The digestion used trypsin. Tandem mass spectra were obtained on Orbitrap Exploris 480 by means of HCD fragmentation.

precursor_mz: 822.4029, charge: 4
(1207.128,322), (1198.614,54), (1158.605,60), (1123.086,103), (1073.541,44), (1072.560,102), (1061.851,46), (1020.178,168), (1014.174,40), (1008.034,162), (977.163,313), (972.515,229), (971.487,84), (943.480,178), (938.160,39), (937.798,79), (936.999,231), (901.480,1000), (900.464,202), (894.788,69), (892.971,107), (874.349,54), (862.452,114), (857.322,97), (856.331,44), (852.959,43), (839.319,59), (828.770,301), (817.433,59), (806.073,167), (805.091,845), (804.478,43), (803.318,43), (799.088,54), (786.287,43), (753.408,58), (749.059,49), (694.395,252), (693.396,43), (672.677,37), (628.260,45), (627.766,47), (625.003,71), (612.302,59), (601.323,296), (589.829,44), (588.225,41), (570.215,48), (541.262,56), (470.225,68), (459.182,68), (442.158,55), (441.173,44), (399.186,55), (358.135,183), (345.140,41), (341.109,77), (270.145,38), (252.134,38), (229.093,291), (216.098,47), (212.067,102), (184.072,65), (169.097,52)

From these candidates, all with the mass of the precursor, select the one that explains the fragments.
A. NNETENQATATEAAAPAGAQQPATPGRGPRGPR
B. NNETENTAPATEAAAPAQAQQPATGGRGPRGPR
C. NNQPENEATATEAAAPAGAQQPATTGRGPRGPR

B, NNETENTAPATEAAAPAQAQQPATGGRGPRGPR. Per candidate, the matched b and y ions number 9 for A, 28 for B and 2 for C.

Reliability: 99%
Annotated peaks:
y18++	901.480
y25+++	805.091
y25++	1207.128
y30+++	977.163
y26+++	828.770
y18+++	601.323
b2	229.093
y19++	936.999
y20++	972.515
y28+++	900.464
b3	358.135
y29+++	943.480
y31+++	1020.178
y21++	1008.034
y27+++	862.452
y18-NH3++	892.971
y23++	1123.086
y22++	1072.560
b2-NH3	212.067
b8-NH3	857.322
b3-NH3	341.109
y19+++	625.003
int(PATEA)	470.225
b4	459.182
y24++	1158.605
y16++	817.433
y15++	753.408
int(PATEAA)	541.262
b4-NH3	442.158
int(PATE)	399.186
y25-NH3++	1198.614
b8	874.349
int(AP)	169.097
y23+++	749.059
b5-H2O	570.215
int(NT)	216.098
b4-H2O	441.173
b8-H2O	856.331
y12++	589.829
b7-NH3	786.287
b7	803.318
y17++	852.959
int(NET)	345.140
b5	588.225
int(TAP)	270.145
int(TAP-H2O)	252.134